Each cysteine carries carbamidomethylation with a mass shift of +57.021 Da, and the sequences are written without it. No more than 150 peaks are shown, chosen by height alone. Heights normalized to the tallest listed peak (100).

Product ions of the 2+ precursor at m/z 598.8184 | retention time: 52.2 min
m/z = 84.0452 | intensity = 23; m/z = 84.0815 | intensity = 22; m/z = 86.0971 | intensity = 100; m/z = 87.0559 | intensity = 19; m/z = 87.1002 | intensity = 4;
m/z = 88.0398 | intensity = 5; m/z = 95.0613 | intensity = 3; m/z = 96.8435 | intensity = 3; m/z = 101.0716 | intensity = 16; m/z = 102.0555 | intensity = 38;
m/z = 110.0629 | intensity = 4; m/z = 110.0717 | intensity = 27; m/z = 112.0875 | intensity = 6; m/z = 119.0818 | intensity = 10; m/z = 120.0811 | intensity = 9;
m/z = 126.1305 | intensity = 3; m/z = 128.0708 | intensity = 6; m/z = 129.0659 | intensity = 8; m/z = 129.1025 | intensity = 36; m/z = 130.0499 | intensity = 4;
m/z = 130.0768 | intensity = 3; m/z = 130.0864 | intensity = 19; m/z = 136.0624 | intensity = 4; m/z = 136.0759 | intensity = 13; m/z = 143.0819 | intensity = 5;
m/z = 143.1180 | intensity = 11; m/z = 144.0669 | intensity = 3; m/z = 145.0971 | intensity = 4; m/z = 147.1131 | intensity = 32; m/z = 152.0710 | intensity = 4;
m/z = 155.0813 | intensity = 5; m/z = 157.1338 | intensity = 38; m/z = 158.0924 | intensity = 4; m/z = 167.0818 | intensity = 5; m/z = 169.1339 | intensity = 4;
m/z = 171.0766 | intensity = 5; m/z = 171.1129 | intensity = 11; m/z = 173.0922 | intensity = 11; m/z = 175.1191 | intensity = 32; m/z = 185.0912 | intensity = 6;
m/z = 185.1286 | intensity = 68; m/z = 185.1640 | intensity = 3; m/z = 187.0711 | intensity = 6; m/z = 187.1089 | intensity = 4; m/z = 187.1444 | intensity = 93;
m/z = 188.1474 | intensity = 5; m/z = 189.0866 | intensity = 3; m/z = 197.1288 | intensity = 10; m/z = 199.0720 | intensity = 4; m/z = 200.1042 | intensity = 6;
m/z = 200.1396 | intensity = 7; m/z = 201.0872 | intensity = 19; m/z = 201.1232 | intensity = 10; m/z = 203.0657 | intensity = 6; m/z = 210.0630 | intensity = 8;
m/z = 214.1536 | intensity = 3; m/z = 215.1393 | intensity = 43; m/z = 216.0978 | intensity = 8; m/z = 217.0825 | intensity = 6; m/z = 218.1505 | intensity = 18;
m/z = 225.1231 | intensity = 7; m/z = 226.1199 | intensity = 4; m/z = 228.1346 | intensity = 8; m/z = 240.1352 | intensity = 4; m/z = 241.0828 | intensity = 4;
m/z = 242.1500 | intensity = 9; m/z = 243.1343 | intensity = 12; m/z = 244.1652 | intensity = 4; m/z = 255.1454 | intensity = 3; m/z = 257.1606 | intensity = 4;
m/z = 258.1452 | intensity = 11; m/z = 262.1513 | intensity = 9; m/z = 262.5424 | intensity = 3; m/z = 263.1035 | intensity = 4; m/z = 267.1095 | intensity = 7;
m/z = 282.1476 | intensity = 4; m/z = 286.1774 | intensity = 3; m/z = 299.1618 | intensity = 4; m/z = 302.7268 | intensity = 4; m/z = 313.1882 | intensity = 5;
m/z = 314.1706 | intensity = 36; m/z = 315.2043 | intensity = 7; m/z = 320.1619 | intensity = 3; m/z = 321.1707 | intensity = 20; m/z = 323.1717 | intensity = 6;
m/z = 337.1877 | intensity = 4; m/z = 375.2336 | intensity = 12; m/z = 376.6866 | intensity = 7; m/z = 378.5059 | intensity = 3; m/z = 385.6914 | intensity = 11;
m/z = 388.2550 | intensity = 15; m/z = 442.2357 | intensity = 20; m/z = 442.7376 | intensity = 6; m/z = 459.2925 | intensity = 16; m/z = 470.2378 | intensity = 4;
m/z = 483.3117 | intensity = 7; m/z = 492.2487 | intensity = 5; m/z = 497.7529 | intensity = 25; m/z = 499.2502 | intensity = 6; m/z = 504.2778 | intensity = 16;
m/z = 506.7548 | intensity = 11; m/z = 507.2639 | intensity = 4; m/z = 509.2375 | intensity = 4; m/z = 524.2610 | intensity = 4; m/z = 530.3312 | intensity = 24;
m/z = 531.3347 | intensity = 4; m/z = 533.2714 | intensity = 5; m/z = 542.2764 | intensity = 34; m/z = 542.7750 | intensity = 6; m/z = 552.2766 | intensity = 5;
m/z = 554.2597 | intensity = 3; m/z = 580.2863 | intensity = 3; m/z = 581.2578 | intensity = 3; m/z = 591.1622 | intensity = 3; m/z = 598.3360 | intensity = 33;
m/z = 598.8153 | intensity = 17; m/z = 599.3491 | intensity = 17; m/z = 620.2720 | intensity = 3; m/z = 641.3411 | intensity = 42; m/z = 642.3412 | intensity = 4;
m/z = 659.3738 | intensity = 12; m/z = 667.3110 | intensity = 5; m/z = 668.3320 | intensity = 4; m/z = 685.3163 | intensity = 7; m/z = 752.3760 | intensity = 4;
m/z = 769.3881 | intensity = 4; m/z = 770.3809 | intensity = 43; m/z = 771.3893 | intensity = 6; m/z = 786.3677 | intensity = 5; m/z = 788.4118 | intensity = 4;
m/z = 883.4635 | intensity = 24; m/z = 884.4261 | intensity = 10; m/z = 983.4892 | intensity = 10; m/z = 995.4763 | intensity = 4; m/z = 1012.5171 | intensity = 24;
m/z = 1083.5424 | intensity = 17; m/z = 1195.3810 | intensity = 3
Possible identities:
  IAEIEHEISR, probability 0.99
Elemental formula: C51H85N15O18
Calculated monoisotopic mass: 1195.6197 Da
Precursor mass error: +2.1 ppm
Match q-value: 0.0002
From protein: Uncharacterized GTP-binding protein C02F5.3 (C02F5.3, P34280)
Position in protein: 7-16
Species: Caenorhabditis elegans
Assignments: Imm-E-H2O = 84.0452 | Imm-L/I = 86.0971 | Imm-L/I isotope = 87.1002 | Imm-E = 102.0555 | Imm-H = 110.0717 | Imm-R-NH3 = 112.0875 | a2 = 157.1338 | y1-NH3 = 158.0924 | AE-CO internal = 173.0922 | y1 = 175.1191 | b2 = 185.1286 | AE internal = 201.0872 | IS internal = 201.1232 | EI-CO internal = 215.1393 | EI-H2O internal = 225.1231 | EI internal = 243.1343 | y2 = 262.1513 | EH internal = 267.1095 | a3 = 286.1774 | b3 = 314.1706 | y5²⁺ = 321.1707 | y3 = 375.2336 | y6-H2O²⁺ = 376.6866 | y6²⁺ = 385.6914 | y7²⁺ = 442.2357 | y7²⁺ isotope = 442.7376 | y8-H2O²⁺ = 497.7529 | y4 = 504.2778 | y8²⁺ = 506.7548 | EIEH internal = 509.2375 | y9-H2O²⁺ = 533.2714 | y9²⁺ = 542.2764 | y9²⁺ isotope = 542.7750 | parent²⁺ = 598.8153 | y5 = 641.3411 | y5 isotope = 642.3412 | y6-H2O = 752.3760 | y6 = 770.3809 | y6 isotope = 771.3893 | y7 = 883.4635 | y8-NH3 = 995.4763 | y8 = 1012.5171 | y9 = 1083.5424

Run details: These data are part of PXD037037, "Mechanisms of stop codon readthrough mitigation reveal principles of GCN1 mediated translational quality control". The study's record names Caenorhabditis elegans and Homo sapiens. Protein digestion was performed with trypsin. Note that the data were acquired on Q Exactive HF with HCD fragmentation.